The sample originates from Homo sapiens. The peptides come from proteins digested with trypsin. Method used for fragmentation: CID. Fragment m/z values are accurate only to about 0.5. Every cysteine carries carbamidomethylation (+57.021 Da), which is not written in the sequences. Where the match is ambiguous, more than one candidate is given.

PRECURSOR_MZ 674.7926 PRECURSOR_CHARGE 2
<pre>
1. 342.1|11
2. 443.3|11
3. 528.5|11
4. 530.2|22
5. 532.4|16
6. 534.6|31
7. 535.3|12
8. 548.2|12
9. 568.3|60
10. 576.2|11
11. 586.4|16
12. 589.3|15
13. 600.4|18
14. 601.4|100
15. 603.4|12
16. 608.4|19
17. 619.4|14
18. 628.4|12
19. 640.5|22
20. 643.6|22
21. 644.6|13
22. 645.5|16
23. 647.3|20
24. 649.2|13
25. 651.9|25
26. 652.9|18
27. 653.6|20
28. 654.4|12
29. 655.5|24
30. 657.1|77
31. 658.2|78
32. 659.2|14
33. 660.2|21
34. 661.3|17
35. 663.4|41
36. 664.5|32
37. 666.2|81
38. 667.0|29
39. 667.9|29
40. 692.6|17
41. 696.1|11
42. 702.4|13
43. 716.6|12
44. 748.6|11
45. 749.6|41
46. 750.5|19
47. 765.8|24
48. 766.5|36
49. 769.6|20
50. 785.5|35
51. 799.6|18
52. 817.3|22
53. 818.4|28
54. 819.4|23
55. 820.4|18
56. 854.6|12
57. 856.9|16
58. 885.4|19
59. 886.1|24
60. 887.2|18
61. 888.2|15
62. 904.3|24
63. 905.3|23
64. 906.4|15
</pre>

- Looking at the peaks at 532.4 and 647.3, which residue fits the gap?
  The gap amounts to 114.9; the matching residue is aspartate (D) at residue mass 115.0.

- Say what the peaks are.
  342.1,y2 +CY
443.3,y3 +T
530.2,y4 +S
601.4,y5 +A
702.4,y6 +T
817.3,y7 +D
904.3,y8 +S
532.4,b5
647.3,b6 +D
666.2,precursor-H2O(2+)

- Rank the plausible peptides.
  - SLIMSDTASTCY [0.99]

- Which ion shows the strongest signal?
  The ion y5 gives the peak at m/z 601.4; it corresponds to the last 5 residues (ASTCY), charge 1+.